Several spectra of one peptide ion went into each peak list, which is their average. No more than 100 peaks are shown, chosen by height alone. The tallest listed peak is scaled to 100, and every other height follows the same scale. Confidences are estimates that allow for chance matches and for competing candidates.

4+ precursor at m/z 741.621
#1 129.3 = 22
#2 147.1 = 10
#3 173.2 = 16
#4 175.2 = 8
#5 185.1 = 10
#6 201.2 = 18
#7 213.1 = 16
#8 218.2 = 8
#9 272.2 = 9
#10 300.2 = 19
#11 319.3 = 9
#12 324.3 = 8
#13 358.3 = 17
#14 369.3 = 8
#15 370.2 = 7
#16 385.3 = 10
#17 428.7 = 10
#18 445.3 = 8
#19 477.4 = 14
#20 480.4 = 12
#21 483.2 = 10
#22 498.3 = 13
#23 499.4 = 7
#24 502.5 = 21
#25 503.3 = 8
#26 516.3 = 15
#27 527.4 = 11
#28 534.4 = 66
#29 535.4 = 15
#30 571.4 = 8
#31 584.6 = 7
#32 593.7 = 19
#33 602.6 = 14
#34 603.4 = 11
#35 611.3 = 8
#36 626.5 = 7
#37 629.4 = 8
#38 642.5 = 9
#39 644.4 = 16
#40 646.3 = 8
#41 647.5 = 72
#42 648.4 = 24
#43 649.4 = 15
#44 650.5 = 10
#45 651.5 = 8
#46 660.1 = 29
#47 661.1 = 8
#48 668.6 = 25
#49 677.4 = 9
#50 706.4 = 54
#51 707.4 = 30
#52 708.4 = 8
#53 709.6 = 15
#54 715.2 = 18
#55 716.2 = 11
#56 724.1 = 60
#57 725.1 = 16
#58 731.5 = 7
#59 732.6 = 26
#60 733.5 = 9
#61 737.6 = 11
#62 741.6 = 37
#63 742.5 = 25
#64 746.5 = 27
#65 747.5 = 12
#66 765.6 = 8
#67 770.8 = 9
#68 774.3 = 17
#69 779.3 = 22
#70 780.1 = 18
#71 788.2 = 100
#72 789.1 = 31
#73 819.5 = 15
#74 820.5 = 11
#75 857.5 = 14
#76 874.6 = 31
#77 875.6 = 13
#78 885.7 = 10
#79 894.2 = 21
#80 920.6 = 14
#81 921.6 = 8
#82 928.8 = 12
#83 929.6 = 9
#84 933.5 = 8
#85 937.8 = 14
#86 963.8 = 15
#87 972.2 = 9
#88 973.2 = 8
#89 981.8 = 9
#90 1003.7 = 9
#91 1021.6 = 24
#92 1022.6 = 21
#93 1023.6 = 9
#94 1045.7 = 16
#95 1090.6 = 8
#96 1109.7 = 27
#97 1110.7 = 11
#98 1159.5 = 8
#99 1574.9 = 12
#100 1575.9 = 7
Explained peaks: 147.1 -> y1; 218.2 -> y2; 319.3 -> y3; 477.4 -> y5; 534.4 -> y6; 647.5 -> y7; 324.3 -> y7++; 746.5 -> y8; 1003.7 -> y10; 502.5 -> y10++; 300.2 -> b2; 527.4 -> b4; 737.6 -> b6; 369.3 -> b6++; 660.1 -> b11++; 724.1 -> b12++; 1574.9 -> b13; 788.2 -> b13++; 894.2 -> b15++; 1109.7 -> b19++; 1159.5 -> b20++; 201.2 -> y2-NH3; 516.3 -> y6-H2O; 629.4 -> y7-H2O; 972.2 -> b17-H2O++; 272.2 -> a2; 857.5 -> b7-NH3 or y9-NH3; 874.6 -> y9 or b7; 937.8 -> y18++ or b16++; 1045.7 -> y20++ or b18++; 1090.6 -> y11 or b9; 535.4 -> y6 isotope; 648.4 -> y7 isotope; 747.5 -> y8 isotope; 1575.9 -> b13 isotope
Suggested sequence: IWARPIHSENNQQPDSSEQVIGSATAK [99%]
Modifications: none | Molecular formula: C126H199N39O44 | Monoisotopic mass: 2962.4533 Da

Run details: Sample from Zea mays. Fragmented using HCD. The fragment scans are low resolution (about ±0.5 m/z).